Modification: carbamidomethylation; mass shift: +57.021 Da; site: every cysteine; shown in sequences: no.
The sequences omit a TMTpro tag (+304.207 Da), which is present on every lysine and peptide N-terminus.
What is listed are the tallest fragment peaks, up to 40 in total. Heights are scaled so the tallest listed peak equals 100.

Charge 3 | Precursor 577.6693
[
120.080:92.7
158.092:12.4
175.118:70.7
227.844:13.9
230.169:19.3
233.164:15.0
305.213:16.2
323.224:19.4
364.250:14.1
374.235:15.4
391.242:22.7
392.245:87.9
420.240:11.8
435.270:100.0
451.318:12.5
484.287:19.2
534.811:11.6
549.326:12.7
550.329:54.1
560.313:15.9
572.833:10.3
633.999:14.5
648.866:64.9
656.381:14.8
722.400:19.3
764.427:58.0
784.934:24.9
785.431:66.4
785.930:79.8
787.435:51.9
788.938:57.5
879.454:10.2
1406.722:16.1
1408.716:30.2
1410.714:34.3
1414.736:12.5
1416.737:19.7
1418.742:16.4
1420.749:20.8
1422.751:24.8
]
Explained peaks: 175.118 is y1 +R, 435.270 is y3 +FI, 764.427 is y6 +TLD, 879.454 is y7 +D, 656.381 is y8^2 +K, 420.240 is b1 +D, 484.287 is b3^2 +KD, 534.811 is b4^2 +T, 648.866 is b6^2 +LD, 722.400 is b7^2 +F, 158.092 is y1-17, 392.245 is a1, 120.080 is immonium F, 305.213 is whole tag
Likeliest peptide: DKDTLDFIR
Conf.: confident
Lower-ranked matches: none
Intensity explained: 46%
Cleavages seen: 7 of 8
Protein's organism: Homo sapiens
Measured neutral mass: 1729.986 Da

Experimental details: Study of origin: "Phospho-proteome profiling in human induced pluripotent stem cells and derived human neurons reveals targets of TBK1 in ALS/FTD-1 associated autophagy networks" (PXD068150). Sample: Homo sapiens. Sample details: method: TMTpro 18-plex, Orbitrap HCD MS2. Digestion of the proteins employed trypsin. Fragmentation was carried out by HCD.